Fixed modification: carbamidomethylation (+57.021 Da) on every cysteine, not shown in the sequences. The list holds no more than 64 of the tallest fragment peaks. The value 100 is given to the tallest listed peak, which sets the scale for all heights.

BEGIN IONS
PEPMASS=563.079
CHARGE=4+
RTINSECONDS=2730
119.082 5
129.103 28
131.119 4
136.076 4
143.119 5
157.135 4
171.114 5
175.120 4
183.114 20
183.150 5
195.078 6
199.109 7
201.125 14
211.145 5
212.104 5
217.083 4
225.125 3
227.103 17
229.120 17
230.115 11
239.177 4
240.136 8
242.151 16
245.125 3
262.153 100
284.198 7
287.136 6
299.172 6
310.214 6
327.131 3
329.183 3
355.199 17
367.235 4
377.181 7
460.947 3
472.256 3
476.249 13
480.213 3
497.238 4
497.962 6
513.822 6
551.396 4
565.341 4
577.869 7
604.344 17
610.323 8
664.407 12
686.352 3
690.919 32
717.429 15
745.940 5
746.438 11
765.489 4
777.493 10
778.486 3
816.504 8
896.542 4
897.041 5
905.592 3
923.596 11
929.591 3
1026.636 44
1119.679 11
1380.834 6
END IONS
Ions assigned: 175.120 y1 +R, 262.153 y2 +S, 377.181 y3 +D, 476.249 y4 +V, 604.344 y5 +K, 717.429 y6 +L, 816.504 y7 +V, 929.591 y8 +I, 1026.636 y9 +P, 513.822 y9++, 577.869 y10++ +K, 1380.834 y12 +PE, 690.919 y12++, 460.947 y12+++, 896.542 y16++, 229.120 b2 +LD, 245.125 y2-NH3, 230.115 y4-NH3++, 745.940 y13-H2O++, 746.438 y13-NH3++, 497.238 b5-H2O, 610.323 b6-H2O, 201.125 a2, 143.119 int(GL-CO), 171.114 int(GL), 183.150 int(PI-CO), 199.109 int(PE-CO), 211.145 int(PI), 217.083 int(DT), 227.103 int(PE), 242.151 int(LQ), 284.198 int(GLL), 287.136 int(TQG), 299.172 int(QGL), 310.214 int(PIV), 355.199 int(PEK), 551.396 int(PIVLK), 565.341 int(PEKPI), 664.407 int(PEKPIV), 897.041 y16++ M+1
Potential peptides:
- LDTQGLLQPEKPIVLKVDSR	99%
Chemical formula: C100H173N27O31
Calculated monoisotopic mass: 2248.2791 Da
Intensity explained: 75%
Source protein: Cytochrome P450 3A5 (CYP3A5, P20815)
Position in protein: 476-495
Taxon: Homo sapiens
Stretches of unproven order: L1-D2, T3-Q4, G5-Q8, P9-E10

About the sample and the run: The sample under study is from Homo sapiens. For digestion, trypsin was used. Fragmentation used: HCD.